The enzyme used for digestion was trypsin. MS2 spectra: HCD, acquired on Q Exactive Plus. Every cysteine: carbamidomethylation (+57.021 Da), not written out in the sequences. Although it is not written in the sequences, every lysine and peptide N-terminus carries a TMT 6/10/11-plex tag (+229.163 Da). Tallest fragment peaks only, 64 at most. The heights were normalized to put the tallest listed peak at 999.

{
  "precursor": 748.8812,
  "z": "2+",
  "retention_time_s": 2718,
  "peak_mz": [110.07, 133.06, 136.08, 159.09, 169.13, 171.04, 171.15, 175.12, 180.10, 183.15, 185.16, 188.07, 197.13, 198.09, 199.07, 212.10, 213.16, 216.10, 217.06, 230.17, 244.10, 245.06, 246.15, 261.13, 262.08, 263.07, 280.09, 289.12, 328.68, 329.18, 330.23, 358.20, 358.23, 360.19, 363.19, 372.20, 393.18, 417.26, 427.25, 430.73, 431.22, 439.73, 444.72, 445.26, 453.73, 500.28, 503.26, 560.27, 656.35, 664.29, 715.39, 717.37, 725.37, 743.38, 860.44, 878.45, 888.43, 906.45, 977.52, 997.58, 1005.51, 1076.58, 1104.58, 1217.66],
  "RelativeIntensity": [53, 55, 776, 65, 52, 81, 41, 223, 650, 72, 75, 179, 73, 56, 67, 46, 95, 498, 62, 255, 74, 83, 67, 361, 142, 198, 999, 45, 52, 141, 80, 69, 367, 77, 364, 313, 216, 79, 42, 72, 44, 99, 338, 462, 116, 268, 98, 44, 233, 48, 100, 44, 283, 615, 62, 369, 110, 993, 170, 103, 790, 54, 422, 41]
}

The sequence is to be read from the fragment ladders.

Precursor m/z 748.8812 at 2+ works out to 1495.748 Da neutral mass.

y series, C-terminal residue first, counted from water plus a proton (19.018):
y1 133.06: +114.04 = N
y2 280.09: +147.03 = M(+15.99)
y3 393.18: +113.09 = L/I
Subtracting the last y ion from MH+: 1103.58 = residues left unassigned

b ions, from the N-terminus, starting at a proton (1.007):
b1 358.23: +357.22 = Q with the terminal +229.16
b2 445.26: +87.03 = S
b4 656.35: +211.09 = a gap, perhaps N + P
b5 743.38: +87.03 = S
b6 906.45: +163.07 = Y
b7 1005.51: +99.06 = V
b8 1104.58: +99.07 = V
b9 1217.66: +113.08 = L/I
Taking water and the last b ion from MH+ leaves 261.08 = a gap, perhaps C(+57.02) + T, or M(+15.99) + N

Result: QS{211.09}SYVVLM(ox)N, incomplete where a mass is shown. Leu and Ile weigh the same, so both are written L.

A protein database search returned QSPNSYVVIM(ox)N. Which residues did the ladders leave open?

211.09 = PN (calculated 211.096)
Peptide mass: 1495.754 Da (calculated).

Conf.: 99%
Fragment assignments: y1 +N at 133.06; y2 +M(ox) at 280.09; y3 +I at 393.18; b1 +Q at 358.23; b2 +S at 445.26; b4 +PN at 656.35; b5 +S at 743.38; b6 +Y at 906.45; b7 +V at 1005.51; b8 +V at 1104.58; b9 +I at 1217.66; y2-CH4SO at 216.10; y2-H2O at 262.08; y2-NH3 at 263.07; y3-CH4SO at 329.18; b2-H2O at 427.25; b5-H2O at 725.37; b6-H2O at 888.43; a1 at 330.23; a2 at 417.26; a5 at 715.39; a6 at 878.45; a7 at 977.52; a8 at 1076.58; int(VI-CO) at 185.16; int(PN) at 212.10; int(VI) at 213.16; int(IM(ox)) at 261.13; int(VIM(ox)) at 360.19; immonium Y at 136.08; tag ion at 230.17